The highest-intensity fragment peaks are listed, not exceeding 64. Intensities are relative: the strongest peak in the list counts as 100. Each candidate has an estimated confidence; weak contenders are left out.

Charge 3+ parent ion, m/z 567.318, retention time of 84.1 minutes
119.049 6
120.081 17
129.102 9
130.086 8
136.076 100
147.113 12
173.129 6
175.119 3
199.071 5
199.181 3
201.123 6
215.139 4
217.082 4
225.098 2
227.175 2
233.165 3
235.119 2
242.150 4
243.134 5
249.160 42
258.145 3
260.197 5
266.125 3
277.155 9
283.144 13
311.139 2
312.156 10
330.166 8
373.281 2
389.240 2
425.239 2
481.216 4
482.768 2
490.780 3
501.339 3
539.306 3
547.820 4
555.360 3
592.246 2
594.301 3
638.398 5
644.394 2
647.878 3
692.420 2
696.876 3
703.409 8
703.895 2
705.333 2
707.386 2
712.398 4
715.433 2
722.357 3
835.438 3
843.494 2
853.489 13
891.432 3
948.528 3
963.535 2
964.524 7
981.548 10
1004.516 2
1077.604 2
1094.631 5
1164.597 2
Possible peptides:
1. YLESLLQSQHQLIK - 99%
Modified residues: none
Formula: C77H126N20O23
Theoretical neutral mass: 1698.9305 Da
Share of listed intensity explained: 74%
Backbone bonds with an ion: 10 of 13
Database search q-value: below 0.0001
Protein: Sorting nexin-1 (snx1a, A0A8C4IS51)
Order not shown by the fragments: Y1-L2, S4-L5, S8-Q9
Fragment matches: y1-H2O = 129.102 | y1-NH3 = 130.086 | Imm-Y = 136.076 | y1 = 147.113 | SL-CO internal = 173.129 | ES-H2O internal = 199.071 | LL-CO internal = 199.181 | SL internal = 201.123 | LE-CO internal = 215.139 | ES internal = 217.082 | LL internal = 227.175 | LQ internal = 242.150 | LE internal = 243.134 | a2 = 249.160 | y2 = 260.197 | QH internal = 266.125 | b2 = 277.155 | LES-H2O internal = 312.156 | LES internal = 330.166 | y3 = 373.281 | QSQH internal = 481.216 | y8-NH3++ = 482.768 | y4 = 501.339 | y9-NH3++ = 539.306 | y9++ = 547.820 | y5 = 638.398 | y11++ = 647.878 | y12++ = 712.398 | y7 = 853.489 | y8-H2O = 963.535 | y8-NH3 = 964.524 | y8 = 981.548 | y9-NH3 = 1077.604 | y9 = 1094.631
Probable co-eluting peptide: YFLDSPHQAAAILEK/3 at m/z 568.30, with b2 = 311.139 | y3 = 389.240 | y6 = 644.394 | y7 = 715.433 | y8 = 843.494

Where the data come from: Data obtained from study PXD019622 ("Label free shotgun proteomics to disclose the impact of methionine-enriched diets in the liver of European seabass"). Organism of origin: Dicentrarchus labrax. Experimental condition: material: liver; time: 85 days of feeding. Protein digestion was performed with trypsin. The measurements were made on Q Exactive.